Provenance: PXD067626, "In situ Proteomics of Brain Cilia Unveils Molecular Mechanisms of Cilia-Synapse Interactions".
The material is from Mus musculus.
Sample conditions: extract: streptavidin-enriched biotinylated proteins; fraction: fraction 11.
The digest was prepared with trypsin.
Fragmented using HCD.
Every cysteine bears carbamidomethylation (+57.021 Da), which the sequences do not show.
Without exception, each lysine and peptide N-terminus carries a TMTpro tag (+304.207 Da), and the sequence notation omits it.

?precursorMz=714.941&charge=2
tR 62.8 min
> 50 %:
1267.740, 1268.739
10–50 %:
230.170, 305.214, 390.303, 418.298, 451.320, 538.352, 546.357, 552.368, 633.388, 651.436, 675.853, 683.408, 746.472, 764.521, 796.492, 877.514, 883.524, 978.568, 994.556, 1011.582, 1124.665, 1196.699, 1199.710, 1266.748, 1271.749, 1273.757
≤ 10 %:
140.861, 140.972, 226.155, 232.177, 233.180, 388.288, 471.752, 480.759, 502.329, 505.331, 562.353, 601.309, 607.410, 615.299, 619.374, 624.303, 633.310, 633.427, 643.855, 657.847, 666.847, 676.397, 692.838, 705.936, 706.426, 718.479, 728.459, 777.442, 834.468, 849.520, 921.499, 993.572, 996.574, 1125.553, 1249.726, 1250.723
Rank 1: IQSLMTK
Confidence in the match: 98%
Other candidates: nothing close
Molecular formula: C51[13C]14H115N11[15N]4O17S
Monoisotopic mass: 1427.8667 Da
Bonds covered: 6 of 6
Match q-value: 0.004
From protein: Coiled-coil domain-containing protein 93 (Ccdc93, Q7TQK5)
Position in protein: 253-259
Taxon: Mus musculus
Observed mass: 1427.867 Da
Ions assigned: 451.320 y1, 552.368 y2, 683.408 y3, 796.492 y4, 883.524 y5, 1011.582 y6, 418.298 b1, 546.357 b2, 633.388 b3, 746.472 b4, 877.514 b5, 978.568 b6, 993.572 y6-H2O, 994.556 y6-NH3, 728.459 b4-H2O, 390.303 a1, 718.479 a4, 849.520 a5, 705.936 precursor-H2O++, 706.426 precursor-NH3++, 305.214 whole tag